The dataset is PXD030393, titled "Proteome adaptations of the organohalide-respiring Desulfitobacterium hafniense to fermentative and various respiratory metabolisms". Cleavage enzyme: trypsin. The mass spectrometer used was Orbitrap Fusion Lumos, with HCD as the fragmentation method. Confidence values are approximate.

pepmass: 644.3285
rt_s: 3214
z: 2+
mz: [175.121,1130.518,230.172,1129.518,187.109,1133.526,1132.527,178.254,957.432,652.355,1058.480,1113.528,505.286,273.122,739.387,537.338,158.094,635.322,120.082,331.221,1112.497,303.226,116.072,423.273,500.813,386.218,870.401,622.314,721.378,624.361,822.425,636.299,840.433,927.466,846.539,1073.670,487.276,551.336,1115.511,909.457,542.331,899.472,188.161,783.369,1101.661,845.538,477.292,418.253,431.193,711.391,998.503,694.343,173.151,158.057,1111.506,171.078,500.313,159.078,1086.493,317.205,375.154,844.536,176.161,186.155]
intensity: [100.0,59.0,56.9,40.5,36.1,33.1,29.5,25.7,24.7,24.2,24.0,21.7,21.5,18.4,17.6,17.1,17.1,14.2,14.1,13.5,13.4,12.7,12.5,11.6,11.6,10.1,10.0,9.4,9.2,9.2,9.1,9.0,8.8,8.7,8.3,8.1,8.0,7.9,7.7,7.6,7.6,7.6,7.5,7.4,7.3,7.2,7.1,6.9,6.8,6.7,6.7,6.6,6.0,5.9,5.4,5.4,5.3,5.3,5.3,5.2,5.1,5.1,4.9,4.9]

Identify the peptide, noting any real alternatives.
#1 (tmt)-TSSFSTSADR (0.99)

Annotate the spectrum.
175.121 = y1, 230.172 = intact tag, 957.432 = y9, 652.355 = b4, 1113.528 = b9, 505.286 = b3, 273.122 = y2-NH3, 739.387 = b5, 158.094 = y1-NH3, 635.322 = precursor-H2O^2, 120.082 = imm F, 331.221 = b1, 303.226 = a1, 870.401 = y8, 721.378 = b5-H2O, 624.361 = a4, 822.425 = b6-H2O, 636.299 = y6, 840.433 = b6, 927.466 = b7, 487.276 = b3-H2O, 909.457 = b7-H2O, 899.472 = a7, 783.369 = y7, 477.292 = a3, 418.253 = b2, 431.193 = y4-NH3, 711.391 = a5, 998.503 = b8, 159.078 = internal-SA, 375.154 = internal-TSAD